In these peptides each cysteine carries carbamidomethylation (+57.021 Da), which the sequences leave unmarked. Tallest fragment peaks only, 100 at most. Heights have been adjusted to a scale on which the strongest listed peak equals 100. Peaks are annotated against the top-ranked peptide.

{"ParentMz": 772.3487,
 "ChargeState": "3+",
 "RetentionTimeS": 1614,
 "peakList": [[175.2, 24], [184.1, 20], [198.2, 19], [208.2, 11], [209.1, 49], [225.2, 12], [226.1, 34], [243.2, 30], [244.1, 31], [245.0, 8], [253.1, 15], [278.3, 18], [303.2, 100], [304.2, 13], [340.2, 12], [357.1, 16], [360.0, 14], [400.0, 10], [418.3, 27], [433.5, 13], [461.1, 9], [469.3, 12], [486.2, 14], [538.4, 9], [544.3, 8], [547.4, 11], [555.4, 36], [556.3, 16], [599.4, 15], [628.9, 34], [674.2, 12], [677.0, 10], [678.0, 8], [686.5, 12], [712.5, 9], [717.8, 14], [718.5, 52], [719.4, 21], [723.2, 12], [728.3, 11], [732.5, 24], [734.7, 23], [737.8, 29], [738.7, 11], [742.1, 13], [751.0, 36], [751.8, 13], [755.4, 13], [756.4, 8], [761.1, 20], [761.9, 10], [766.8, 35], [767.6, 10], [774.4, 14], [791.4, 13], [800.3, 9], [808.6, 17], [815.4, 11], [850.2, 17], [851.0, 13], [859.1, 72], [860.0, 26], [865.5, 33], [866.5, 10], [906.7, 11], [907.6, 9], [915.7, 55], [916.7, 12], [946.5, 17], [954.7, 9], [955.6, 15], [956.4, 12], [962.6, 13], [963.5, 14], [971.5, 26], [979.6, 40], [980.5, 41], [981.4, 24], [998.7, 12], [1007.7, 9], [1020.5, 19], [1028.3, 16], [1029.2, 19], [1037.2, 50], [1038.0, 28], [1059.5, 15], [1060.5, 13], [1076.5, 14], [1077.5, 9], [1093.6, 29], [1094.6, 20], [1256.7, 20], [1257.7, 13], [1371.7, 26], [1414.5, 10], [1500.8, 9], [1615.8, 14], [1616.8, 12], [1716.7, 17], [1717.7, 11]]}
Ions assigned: 303.2: y2 | 859.1: y13^2 | 915.7: y14^2 | 718.5: y5 | 1037.2: y16^2 | 979.6: y7 | 555.4: y4 | 751.0: y11^2 | 628.9: y9^2 | 226.1: b2-NH3 | 865.5: y6 | 244.1: b4^2 | 243.2: b2 | 1093.6: y8 | 418.3: y3 | 1371.7: y10 | 175.2: y1 | 719.4: y5 M+1 | 1094.6: y8 M+1 | 1256.7: y9 | 278.3: y4^2 | 808.6: y12^2 | 1716.7: y13 | 357.1: b3 | 556.3: y4 M+1 | 1059.5: b9 | 599.4: b5 | 360.0: y5^2 | 1076.5: y8-NH3 | 486.2: b4 | 1615.8: y12 | 433.5: y6^2 | 1060.5: b9 M+1 | 1257.7: y9 M+1 | 686.5: y10^2 | 225.2: b2-H2O | 340.2: b3-NH3 | 469.3: b4-NH3 | 1616.8: y12 M+1 | 547.4: y8^2 | 1717.7: y13 M+1 | 815.4: b7 | 866.5: y6 M+1 | 1077.5: y8-NH3 M+1 | 1500.8: y11
Leading candidate: NKNELTDEDYNNFYHDKR
P(correct): 99%
Not ruled out: n/a
Chemical formula: C99H143N29O36
Calculated monoisotopic mass: 2314.0251 Da
Precursor error: -0.3 ppm
Cleavages seen: 16 of 17
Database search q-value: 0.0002
Neutral mass: 2314.024 Da
Order not fixed by the main ion series: N1-K2

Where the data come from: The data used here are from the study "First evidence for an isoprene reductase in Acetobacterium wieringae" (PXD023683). Sample conditions: organism: enrichment culture (Acetobacterium wieringae and Comamonas sp.); material: cells; medium: H2/bicarbonate minimal medium; treatment: isoprene; time: 10 days. The protein sample was treated with trypsin for digestion. The instrument in this experiment was Orbitrap Fusion Lumos; ions were fragmented by HCD. Fragment tolerance: 0.5 m/z.